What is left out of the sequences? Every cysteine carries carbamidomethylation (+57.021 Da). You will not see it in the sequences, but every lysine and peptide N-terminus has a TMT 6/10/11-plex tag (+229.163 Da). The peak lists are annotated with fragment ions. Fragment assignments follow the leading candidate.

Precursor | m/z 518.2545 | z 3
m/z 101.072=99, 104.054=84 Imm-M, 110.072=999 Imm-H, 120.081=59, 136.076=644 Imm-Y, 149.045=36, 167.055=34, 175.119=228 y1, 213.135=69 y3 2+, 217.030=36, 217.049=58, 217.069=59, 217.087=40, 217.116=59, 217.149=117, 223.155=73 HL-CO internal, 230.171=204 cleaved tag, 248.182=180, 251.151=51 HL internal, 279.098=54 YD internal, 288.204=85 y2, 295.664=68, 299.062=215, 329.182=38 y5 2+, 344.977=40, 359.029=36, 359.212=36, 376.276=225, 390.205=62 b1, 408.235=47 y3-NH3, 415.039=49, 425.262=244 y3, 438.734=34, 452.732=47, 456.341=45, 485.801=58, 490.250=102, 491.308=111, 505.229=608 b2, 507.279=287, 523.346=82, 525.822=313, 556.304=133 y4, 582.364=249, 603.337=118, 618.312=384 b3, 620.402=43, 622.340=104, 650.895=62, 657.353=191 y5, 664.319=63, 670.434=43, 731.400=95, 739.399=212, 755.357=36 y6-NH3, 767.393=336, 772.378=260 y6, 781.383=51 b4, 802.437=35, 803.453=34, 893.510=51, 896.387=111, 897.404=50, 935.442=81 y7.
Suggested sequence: CDIYDTMHLR, very strong
Modifications: only the fixed ones; Theoretical neutral mass: 1551.7377 Da; Error: +2.6 ppm; Matched intensity: 53%; Bond coverage: 9 of 9; From protein: NADH dehydrogenase [ubiquinone] 1 alpha subcomplex subunit 9, mitochondrial (Ndufa9, Q5BK63); Residues: 86-95; Protein's organism: Rattus norvegicus; Residues the ladder does not order: none
Likely also present: EMLQAQMDK [z=3] - 376.276 y1, 490.250 b2, 603.337 b3, 622.340 y3, 731.400 b4, 802.437 b5

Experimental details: The sample was taken from Rattus norvegicus. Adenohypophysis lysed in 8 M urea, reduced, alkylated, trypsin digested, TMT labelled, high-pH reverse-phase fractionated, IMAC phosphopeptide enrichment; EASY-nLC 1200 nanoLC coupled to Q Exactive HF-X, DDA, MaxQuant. Experimental condition: material: adenohypophysis; multiplexed conditions: negative control and GnRH (gonadorelin) treated. Digestion was done with trypsin. The fragmentation method was HCD.